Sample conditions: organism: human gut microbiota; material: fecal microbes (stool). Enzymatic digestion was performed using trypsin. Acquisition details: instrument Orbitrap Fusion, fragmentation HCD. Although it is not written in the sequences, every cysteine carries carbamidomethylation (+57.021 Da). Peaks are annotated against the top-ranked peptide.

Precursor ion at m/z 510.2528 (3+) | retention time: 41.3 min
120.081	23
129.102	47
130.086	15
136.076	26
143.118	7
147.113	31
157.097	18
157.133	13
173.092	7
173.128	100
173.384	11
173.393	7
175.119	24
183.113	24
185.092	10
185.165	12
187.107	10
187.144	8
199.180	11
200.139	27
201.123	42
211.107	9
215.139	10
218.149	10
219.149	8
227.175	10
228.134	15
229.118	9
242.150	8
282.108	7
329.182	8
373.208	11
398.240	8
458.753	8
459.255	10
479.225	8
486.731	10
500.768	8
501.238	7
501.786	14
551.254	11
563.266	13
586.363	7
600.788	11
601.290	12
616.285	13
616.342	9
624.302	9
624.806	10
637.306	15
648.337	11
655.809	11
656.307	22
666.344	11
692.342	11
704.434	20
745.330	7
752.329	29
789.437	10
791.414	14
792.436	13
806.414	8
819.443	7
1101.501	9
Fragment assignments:
- y1+ +K, 147.11
- y2+ +A, 218.15
- y4+ +NM(+15.99), 479.23
- y5+ +H, 616.29
- y6+ +E, 745.33
- y8++ +NL, 486.73
- y9+ +E, 1101.50
- y9++, 551.25
- y10++ +V, 600.79
- b2+ +SL, 201.12
- b3+ +Q, 329.18
- b11++, 656.31
- y1-H2O+, 129.10
- y1-NH3+, 130.09
- y2-H2O+, 200.14
- y11-H2O++, 655.81
- b2-H2O+, 183.11
- a2+, 173.13
- y10++ isotope, 601.29
Putative peptide: SLQVENLEHNM(+15.99)AK
How sure: 99%
Mods: oxidation on M11
Formula: C63H105N19O23S
Theoretical neutral mass: 1527.7351 Da
Precursor error: +0.9 ppm
Share of listed intensity explained: 44%
Measured neutral mass: 1527.737 Da
Residues whose order the peaks leave open: S1-L2, N6-L7, N10-M11